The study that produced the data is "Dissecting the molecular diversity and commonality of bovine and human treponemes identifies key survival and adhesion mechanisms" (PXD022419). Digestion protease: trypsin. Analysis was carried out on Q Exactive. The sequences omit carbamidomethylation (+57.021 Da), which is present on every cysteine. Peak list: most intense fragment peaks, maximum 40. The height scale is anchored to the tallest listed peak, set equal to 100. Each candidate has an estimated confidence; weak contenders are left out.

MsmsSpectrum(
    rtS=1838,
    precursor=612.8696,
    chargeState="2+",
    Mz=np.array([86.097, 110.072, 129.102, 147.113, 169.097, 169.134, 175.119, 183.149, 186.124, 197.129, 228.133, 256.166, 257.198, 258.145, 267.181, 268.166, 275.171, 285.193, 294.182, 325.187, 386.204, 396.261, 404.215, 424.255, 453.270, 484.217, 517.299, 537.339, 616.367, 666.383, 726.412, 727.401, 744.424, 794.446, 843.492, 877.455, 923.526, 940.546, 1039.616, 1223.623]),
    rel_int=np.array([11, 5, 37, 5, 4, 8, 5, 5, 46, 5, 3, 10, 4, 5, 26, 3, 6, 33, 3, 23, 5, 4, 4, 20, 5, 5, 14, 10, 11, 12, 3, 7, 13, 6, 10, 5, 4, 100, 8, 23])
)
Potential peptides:
1) GKVPVQVLEQK (prob. 0.99)
Modifications: none; Chemical formula: C55H97N15O16; Calculated mass: 1223.7238 Da; Error: +0.7 ppm; Explained intensity: 86%; Observed mass: 1223.725 Da; Residues the ladder does not order: G1-K2
Peak assignments: y1 (147.113), y2 (275.171), y3 (404.215), y4 (517.299), y5 (616.367), y6 (744.424), y7 (843.492), y8 (940.546), y9 (1039.616), b2 (186.124), b3 (285.193), y1-H2O (129.102), y2-NH3 (258.145), y3-H2O (386.204), y6-H2O (726.412), y6-NH3 (727.401), y8-NH3 (923.526), b2-NH3 (169.097), b3-H2O (267.181), b3-NH3 (268.166), a3 (257.198), internal VP-CO (169.134), internal VP (197.129), internal VQ (228.133), internal PVQ (325.187), internal VPVQ (424.255), internal PVQVL (537.339), internal PVQVLE (666.383), immonium L/I (86.097)